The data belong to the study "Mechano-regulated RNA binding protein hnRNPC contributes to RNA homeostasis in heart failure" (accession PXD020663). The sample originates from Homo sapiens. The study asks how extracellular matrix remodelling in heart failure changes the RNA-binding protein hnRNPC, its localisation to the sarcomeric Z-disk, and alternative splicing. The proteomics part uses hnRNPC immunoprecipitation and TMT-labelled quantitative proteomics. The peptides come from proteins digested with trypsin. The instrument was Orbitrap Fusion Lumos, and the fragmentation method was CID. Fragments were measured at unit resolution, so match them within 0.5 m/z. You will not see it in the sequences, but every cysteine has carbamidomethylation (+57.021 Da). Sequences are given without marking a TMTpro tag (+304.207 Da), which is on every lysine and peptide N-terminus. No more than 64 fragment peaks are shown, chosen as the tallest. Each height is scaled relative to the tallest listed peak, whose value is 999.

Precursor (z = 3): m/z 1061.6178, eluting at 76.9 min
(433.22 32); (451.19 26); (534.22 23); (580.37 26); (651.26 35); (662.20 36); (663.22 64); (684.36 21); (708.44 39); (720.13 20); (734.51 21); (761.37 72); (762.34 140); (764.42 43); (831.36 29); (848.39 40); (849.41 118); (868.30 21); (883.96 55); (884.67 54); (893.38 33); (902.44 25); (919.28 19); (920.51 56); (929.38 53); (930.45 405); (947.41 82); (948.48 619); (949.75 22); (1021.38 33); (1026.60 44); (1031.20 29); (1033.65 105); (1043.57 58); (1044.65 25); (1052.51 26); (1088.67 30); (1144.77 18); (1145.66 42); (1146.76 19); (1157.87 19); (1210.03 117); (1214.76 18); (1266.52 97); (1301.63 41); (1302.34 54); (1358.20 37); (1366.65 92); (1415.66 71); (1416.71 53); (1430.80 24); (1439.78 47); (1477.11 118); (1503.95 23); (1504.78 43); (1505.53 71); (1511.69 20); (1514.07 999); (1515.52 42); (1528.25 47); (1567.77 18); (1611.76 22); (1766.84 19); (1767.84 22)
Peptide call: YSEALKDAQEKLELAEK isolated at M+1
Estimated confidence: about even, 50%
Close rivals: YSEALKDAQ(+0.98)EKLELAEK [less likely, 35%]
Fragment annotation, assuming the first: y1-18 = 433.22 | y1 = 451.19 | y2 = 580.37 | b3 = 684.36 | b7(2+) = 708.44 | y4 = 764.42 | y10(2+) = 883.96 | y5 = 893.38 | b11(2+) = 1088.67 | b13(2+) = 1210.03 | b14(2+) = 1266.52 | b16(2+) = 1366.65 | b7 = 1415.66 | b7+i = 1416.71